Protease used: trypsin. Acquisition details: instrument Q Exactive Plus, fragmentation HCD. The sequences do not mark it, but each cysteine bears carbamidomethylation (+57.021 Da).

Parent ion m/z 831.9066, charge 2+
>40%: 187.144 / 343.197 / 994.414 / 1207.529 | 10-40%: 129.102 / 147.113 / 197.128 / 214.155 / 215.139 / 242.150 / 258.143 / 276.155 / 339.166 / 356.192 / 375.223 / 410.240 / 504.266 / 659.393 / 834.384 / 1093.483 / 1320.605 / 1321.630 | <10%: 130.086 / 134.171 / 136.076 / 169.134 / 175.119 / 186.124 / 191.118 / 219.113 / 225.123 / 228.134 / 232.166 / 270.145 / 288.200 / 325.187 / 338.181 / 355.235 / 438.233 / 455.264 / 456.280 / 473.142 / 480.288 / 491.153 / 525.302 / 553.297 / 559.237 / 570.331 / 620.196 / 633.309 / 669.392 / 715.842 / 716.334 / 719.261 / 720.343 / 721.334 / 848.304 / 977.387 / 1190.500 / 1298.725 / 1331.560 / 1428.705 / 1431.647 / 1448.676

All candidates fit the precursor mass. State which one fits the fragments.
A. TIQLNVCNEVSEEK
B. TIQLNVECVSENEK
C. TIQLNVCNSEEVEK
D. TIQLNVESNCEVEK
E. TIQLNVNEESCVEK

C
Matched fragment ions of the b and y series: 14 for A, 12 for B, 16 for C, 14 for D and 13 for E.

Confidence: high, 99%
Fragment assignments: 147.113 (y1) | 276.155 (y2) | 375.223 (y3) | 504.266 (y4) | 633.309 (y5) | 720.343 (y6) | 834.384 (y7) | 994.414 (y8) | 1093.483 (y9) | 1207.529 (y10) | 1320.605 (y11) | 1448.676 (y12) | 215.139 (b2) | 343.197 (b3) | 456.280 (b4) | 669.392 (b6) | 129.102 (y1-H2O) | 130.086 (y1-NH3) | 258.143 (y2-H2O) | 977.387 (y8-NH3) | 1190.500 (y10-NH3) | 1431.647 (y12-NH3) | 197.128 (b2-H2O) | 325.187 (b3-H2O) | 553.297 (b5-NH3) | 187.144 (a2) | 214.155 (int(IQ-CO)) | 228.134 (int(LN)) | 242.150 (int(IQ)) | 355.235 (int(IQL)) | 356.192 (int(QLN)) | 455.264 (int(QLNV)) | 491.153 (int(CNSE))